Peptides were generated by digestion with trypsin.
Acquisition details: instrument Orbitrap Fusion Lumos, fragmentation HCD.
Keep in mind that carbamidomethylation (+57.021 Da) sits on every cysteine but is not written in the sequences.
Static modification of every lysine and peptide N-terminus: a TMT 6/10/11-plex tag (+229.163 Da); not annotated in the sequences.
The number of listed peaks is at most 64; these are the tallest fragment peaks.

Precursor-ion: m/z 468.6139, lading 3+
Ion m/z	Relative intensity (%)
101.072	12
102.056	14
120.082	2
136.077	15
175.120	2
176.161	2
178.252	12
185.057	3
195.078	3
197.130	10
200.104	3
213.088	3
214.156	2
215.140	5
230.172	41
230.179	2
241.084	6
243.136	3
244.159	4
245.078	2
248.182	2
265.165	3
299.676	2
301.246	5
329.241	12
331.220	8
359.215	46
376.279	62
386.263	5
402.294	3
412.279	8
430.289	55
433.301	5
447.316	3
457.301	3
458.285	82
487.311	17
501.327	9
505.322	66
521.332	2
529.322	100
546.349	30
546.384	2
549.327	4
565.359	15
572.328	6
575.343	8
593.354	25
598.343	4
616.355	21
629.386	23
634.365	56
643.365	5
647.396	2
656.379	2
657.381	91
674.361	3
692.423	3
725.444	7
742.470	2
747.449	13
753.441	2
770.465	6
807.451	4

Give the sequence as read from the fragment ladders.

Precursor record: m/z 468.6139 | charge 3+ | neutral mass 1402.820 Da.

y ladder, read from the C-terminal end, beginning with water plus a proton (19.018):
y1 376.279: +357.261 = K(+229.16)
y2 505.322: +129.043 = E
y3 634.365: +129.043 = E
y4 747.449: +113.084 = L/I
Last y -> MH+ (whole peptide): 656.38 = residues left unassigned

b series, N-terminal residue first, counted from a proton (1.007):
b1 359.215: +358.208 = E with the terminal +229.16
b2 458.285: +99.070 = V
b3 529.322: +71.037 = A
b4 657.381: +128.059 = Q
b5 770.465: +113.084 = L/I
Beyond the last b ion, up to the whole peptide (MH+, less water): 615.35 = residues left unassigned

Peptide matched to the spectrum: EVAQIEEK, computed mass 1402.807 Da. The masses do not tell L from I, so that choice is not read from the ladders.

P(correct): 99%
Fragment matches:
101.07	imm. Q
102.06	imm. E
200.10	internal AQ
215.14	internal IE-28
230.17	cleaved tag
243.14	internal IE
244.16	y2-18(2+)
331.22	a1
359.22	b1
376.28	y1
430.29	a2
458.29	b2
487.31	y2-18
501.33	a3
505.32	y2
529.32	b3
616.36	y3-18
629.39	a4
634.37	y3
657.38	b4
742.47	a5
747.45	y4
753.44	b5-17
770.47	b5